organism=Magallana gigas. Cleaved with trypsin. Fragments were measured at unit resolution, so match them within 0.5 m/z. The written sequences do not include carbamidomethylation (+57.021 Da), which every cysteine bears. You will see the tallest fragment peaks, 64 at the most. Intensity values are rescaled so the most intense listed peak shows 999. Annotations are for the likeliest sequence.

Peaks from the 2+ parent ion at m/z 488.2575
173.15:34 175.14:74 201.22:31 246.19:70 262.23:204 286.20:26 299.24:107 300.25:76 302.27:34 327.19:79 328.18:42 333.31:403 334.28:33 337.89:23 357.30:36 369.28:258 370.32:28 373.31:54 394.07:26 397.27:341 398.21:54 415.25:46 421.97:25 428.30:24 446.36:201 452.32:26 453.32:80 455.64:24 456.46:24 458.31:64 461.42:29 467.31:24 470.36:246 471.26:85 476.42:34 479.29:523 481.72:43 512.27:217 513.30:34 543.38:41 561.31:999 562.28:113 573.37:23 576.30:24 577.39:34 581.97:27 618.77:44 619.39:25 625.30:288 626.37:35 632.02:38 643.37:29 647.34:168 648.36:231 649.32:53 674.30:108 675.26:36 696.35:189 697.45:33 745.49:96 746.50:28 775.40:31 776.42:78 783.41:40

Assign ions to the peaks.
m/z 175.14: y1
m/z 262.23: y2
m/z 333.31: y3
m/z 446.36: y4
m/z 561.31: y5
m/z 674.30: y6
m/z 745.49: y7
m/z 302.27: b3
m/z 415.25: b4
m/z 643.37: b6
m/z 428.30: y4-H2O
m/z 543.38: y5-H2O
m/z 397.27: b4-H2O
m/z 512.27: b5-H2O
m/z 625.30: b6-H2O
m/z 696.35: b7-H2O
m/z 783.41: b8-H2O
m/z 479.29: parent-H2O^2+
m/z 398.21: b4-H2O isotope
m/z 513.30: b5-H2O isotope
m/z 562.28: y5 isotope
m/z 626.37: b6-H2O isotope
m/z 675.26: y6 isotope
m/z 697.45: b7-H2O isotope
m/z 746.50: y7 isotope

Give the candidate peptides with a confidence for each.
ETAIDLASR (high)

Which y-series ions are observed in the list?
y1, y2, y3, y4, y5, y6 and y7.